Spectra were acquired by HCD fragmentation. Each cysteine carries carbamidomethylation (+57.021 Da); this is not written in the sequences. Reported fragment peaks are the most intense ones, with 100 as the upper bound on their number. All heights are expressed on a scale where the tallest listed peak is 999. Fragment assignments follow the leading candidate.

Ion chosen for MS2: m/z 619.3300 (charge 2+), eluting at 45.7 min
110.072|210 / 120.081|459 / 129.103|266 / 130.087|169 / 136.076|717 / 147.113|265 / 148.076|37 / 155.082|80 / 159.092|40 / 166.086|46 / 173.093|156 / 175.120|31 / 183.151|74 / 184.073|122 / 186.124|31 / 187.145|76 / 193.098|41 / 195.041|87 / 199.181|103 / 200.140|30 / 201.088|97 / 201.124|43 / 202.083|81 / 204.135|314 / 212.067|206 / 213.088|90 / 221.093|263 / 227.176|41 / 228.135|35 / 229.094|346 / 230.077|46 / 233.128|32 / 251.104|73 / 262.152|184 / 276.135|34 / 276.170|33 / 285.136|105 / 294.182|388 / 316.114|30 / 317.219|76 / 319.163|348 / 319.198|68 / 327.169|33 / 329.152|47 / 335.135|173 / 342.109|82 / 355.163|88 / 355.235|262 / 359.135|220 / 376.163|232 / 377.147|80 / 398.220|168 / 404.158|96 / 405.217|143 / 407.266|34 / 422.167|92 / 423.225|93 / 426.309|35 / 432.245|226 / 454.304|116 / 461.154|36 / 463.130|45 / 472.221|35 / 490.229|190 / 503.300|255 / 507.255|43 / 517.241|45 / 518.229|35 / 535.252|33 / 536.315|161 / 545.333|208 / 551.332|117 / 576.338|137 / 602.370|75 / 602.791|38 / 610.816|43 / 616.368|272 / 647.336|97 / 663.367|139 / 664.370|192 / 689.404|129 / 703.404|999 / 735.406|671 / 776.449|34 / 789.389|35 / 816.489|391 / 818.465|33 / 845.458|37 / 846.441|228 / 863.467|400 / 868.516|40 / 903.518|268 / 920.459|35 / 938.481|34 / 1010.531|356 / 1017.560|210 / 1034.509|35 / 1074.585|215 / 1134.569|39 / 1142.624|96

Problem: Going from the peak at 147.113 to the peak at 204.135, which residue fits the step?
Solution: A residue mass of 57.021, that of glycine (G), matches the observed gap of 57.022.

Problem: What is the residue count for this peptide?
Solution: A total of 12 residues.

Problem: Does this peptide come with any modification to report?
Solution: No, none.

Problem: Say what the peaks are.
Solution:
| m/z | ion |
|---|---|
| 147.113 | y1 +K |
| 204.135 | y2 +G |
| 319.163 | y3 +D |
| 432.245 | y4 +L |
| 545.333 | y5 +L |
| 616.368 | y6 +A |
| 703.404 | y7 +S |
| 816.489 | y8 +L |
| 903.518 | y9 +S |
| 1017.560 | y10 +N |
| 1074.585 | y11 +G |
| 221.093 | b2 +YG |
| 335.135 | b3 +N |
| 422.167 | b4 +S |
| 535.252 | b5 +L |
| 1034.509 | b10 |
| 129.103 | y1-18 |
| 130.087 | y1-17 |
| 186.124 | y2-18 |
| 404.158 | b4-18 |
| 517.241 | b5-18 |
| 518.229 | b5-17 |
| 789.389 | b8-17 |
| 193.098 | a2 |
| 507.255 | a5 |
| 610.816 | p-17^2 |
| 136.076 | immonium Y |

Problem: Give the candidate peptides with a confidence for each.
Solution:
#1 YGNSLSALLDGK, probability 90%
Likely co-fragmented peptide: NNFQAQLEFK (2+), giving b2 229.094, y2 294.182, b3 376.163, y3 423.225, y5 664.370, y6 735.406, y7 863.467, y8 1010.531